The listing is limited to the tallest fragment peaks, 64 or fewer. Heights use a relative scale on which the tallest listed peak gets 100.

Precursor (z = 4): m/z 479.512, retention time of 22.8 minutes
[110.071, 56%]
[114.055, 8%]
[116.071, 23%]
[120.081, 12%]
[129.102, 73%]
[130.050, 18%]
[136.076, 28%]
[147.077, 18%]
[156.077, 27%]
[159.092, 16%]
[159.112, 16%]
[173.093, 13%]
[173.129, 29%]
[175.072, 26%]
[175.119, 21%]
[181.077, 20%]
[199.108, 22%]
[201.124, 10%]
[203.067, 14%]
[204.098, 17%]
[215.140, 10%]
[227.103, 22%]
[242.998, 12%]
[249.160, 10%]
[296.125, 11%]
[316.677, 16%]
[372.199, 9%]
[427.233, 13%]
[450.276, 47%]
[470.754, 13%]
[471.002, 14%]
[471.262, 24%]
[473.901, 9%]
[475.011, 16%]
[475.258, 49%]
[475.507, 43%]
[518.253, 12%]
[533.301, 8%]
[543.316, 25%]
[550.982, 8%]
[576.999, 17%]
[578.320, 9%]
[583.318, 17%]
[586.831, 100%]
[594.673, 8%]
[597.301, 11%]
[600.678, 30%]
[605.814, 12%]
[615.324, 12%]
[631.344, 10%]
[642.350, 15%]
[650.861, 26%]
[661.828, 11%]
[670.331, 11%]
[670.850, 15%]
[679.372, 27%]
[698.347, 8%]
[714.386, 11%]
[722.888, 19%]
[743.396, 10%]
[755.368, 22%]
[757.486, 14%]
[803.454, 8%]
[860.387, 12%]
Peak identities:
y1: 175.12
y4: 533.30
y7^2: 450.28
y8^2: 543.32
y9^2: 586.83
y10^2: 650.86
y11^2: 679.37
y12^2: 722.89
b6: 615.32
y9-17^2: 578.32
y10-17^2: 642.35
precursor-18^4: 475.01
precursor-17^4: 475.26
immonium W: 159.09
precursor-17^4 iso1: 475.51
Ranking:
#1 RKGESGQSWPRLTKER	0.99
PTMs: none; Molecular formula: C81H135N29O25; Bonds covered: 8 of 15; From protein: Prostaglandin E synthase 3 (PTGES3, Q15185); Residues: 78-93; Precursor neutral mass: 1914.019 Da

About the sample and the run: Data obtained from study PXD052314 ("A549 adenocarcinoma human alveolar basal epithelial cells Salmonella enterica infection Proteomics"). Organisms in this study: Escherichia coli and Homo sapiens. Recorded for this sample: strain: A549; material: cells. The peptides were measured without protease digestion. Fragmentation by HCD; spectra measured on Orbitrap Exploris 480.